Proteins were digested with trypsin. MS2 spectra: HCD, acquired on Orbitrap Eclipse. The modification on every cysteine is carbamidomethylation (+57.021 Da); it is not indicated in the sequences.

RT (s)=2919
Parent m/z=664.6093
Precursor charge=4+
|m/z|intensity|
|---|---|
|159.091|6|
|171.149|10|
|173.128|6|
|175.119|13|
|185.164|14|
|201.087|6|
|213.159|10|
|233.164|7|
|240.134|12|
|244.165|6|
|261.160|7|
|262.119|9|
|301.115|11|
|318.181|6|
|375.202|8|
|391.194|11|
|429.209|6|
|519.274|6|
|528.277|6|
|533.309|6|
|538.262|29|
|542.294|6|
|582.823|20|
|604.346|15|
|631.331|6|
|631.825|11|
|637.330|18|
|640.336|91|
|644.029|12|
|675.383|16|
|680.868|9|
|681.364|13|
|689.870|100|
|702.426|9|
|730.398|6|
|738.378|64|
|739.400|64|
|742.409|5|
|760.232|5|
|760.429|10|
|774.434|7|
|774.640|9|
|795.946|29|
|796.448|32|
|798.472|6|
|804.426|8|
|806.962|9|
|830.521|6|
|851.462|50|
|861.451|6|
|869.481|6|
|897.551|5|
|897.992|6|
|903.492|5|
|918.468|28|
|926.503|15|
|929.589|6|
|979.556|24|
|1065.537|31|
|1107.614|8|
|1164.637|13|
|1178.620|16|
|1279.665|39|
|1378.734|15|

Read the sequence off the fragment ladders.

The precursor, m/z 664.6093 with charge state 4+, has neutral mass 2654.408 Da.

y ions: C-terminus first, starting mass water plus a proton (19.018):
y1 175.119: +156.101 = R
y3 391.194: +216.075 = tentatively D + T, or E + S, order unknown
y4 538.262: +147.068 = F
y5 637.330: +99.068 = V
y6 738.378: +101.048 = T
y7 851.462: +113.084 = L/I
y8 979.556: +128.094 = K
y9 1107.614: +128.058 = Q
y10 1164.637: +57.023 = G
y11 1279.665: +115.028 = perhaps D
y12 1378.734: +99.069 = V
Going from the last y ion to the whole peptide (MH+): 1276.68 = residues left unassigned

b ladder, read from the N-terminal end, beginning with a proton (1.007):
b(n) 533.309: +532.302 = residues left unassigned
b(n) 604.346: +71.037 = A
b(n) 675.383: +71.037 = A
b(n) 804.426: +129.043 = E
b(n) 861.451: +57.025 = G
b(n) 918.468: +57.017 = G
b(n) 1065.537: +147.069 = F
b(n) 1178.620: +113.083 = L/I

b 1178.620 plus y 1378.734 differs from the neutral mass plus two protons by 99.07 = V

Together the steps give [532.302 Da]AAEGGFLVV[115.028 Da]GQKLTVF[216.075 Da]R, with each open stretch written as its mass. L = Leu or Ile.

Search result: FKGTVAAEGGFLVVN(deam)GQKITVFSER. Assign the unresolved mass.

FKGTV accounts for the 532.302 gap (calc. 532.301).
N(deam) accounts for the 115.028 gap (calc. 115.027).
SE accounts for the 216.075 gap (calc. 216.075).
The whole peptide comes to 2654.407 Da, against 2654.408 measured.

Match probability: 0.99
Peaks accounted for:
175.119: y1
185.164: LV-CO internal
201.087: AE internal
213.159: LV internal
233.164: FL-CO internal
261.160: FL internal
262.119: GGF internal
301.115: N(deam)GQ internal
318.181: GFL internal
375.202: GGFL internal
391.194: y3
429.209: N(deam)GQK internal
533.309: b5
538.262: y4
582.823: y10^2+
604.346: b6
631.331: y11-H2O^2+
631.825: y11-NH3^2+
637.330: y5
640.336: y11^2+
675.383: b7
680.868: y12-H2O^2+
681.364: y12-NH3^2+
689.870: y12^2+
730.398: y13-H2O^2+
738.378: y6
739.400: y13^2+
795.946: y14^2+
796.448: y14^2+ iso1
804.426: b8
851.462: y7
861.451: b9
869.481: y15^2+
897.992: y16^2+
918.468: b10
926.503: y17^2+
979.556: y8
1065.537: b11
1107.614: y9
1164.637: y10
1178.620: b12
1279.665: y11
1378.734: y12